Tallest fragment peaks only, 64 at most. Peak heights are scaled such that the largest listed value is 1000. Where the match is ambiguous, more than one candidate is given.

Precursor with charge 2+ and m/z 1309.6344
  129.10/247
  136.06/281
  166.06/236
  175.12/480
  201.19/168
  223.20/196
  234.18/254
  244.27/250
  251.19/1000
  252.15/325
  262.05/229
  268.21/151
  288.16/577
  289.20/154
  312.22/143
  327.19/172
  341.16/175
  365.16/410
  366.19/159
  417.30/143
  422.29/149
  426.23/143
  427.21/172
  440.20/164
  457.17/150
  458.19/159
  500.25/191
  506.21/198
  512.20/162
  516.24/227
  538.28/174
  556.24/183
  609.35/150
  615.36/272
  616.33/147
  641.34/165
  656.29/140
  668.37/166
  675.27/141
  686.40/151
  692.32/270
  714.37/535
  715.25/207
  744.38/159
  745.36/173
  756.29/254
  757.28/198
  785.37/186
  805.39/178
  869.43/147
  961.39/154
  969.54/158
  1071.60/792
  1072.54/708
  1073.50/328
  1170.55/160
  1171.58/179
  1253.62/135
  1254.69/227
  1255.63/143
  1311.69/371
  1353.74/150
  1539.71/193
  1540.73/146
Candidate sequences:
1) LHNM[Oxidation]EDLFGEVM[Oxidation]VPTEEVVEIR [99%]
Theoretical neutral mass: 2617.2404 Da; Share of listed intensity explained: 34%; Bonds covered: 14 of 21; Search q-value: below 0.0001; Taxon: Escherichia coli; Precursor neutral mass: 2617.254 Da; Residues the ladder does not order: L1-H2, F8-M12, P14-E16
Peaks accounted for: y1 175.12, y2 288.16, y3 417.30, y4 516.24, y5 615.36, y6 744.38, y9 1071.60, y10 1170.55, b2 251.19, b3 365.16, b4 512.20, b5 641.34, b6 756.29, b7 869.43, a2 223.20

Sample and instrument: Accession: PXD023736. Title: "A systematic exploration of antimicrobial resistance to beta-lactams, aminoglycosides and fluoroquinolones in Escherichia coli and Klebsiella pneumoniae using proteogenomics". The analysed material came from Escherichia coli. Conditions of this sample: material: cell pellet; medium: Mueller-Hinton II broth; time: overnight culture. Protease: trypsin. Fragmentation by HCD; spectra measured on Orbitrap Fusion Lumos. Fragment tolerance: 0.5 m/z.